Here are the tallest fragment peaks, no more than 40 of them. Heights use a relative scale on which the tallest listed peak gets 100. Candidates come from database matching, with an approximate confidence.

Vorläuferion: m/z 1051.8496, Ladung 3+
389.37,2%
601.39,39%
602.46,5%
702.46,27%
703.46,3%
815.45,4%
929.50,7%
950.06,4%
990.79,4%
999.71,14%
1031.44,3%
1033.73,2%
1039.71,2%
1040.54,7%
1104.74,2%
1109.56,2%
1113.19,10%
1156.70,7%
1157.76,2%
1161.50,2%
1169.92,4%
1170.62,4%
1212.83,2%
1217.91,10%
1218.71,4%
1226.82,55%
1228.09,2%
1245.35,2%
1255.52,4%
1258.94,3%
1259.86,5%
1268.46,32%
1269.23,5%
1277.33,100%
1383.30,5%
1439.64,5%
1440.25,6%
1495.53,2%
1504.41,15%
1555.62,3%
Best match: AELEKDYM[Oxidation]IDW[Dioxidation]ITNQVVQNITPDLEK
Probability correct: 0.35
Other possibilities: none found
Observed mass: 3152.527 Da
Annotated peaks: 389.37 is y3, 601.39 is y5, 602.46 is y5 isotope, 702.46 is y6, 703.46 is y6 isotope, 815.45 is y7, 929.50 is y8, 950.06 is b15 2+, 999.71 is b16 2+, 1109.56 is b9, 1113.19 is b18 2+, 1156.70 is y10, 1157.76 is y10 isotope, 1169.92 is b19 2+, 1217.91 is b20-H2O 2+, 1226.82 is b20 2+, 1255.52 is y11, 1268.46 is b21-H2O 2+, 1277.33 is b21 2+, 1383.30 is b23 2+, 1439.64 is b24 2+, 1504.41 is b25 2+, 1555.62 is b12

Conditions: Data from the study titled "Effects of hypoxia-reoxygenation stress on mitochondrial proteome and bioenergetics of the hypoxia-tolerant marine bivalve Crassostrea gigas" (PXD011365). The material is from Magallana gigas. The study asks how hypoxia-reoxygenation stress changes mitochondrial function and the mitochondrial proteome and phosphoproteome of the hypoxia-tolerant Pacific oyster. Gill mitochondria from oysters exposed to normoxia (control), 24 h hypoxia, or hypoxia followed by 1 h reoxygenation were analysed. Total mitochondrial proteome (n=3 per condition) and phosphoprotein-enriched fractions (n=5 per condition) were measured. Recorded for this sample: material: gill mitochondria. Enzyme: trypsin. How were the ions fragmented? By CID. MS2 resolution: low (0.5 m/z tolerance).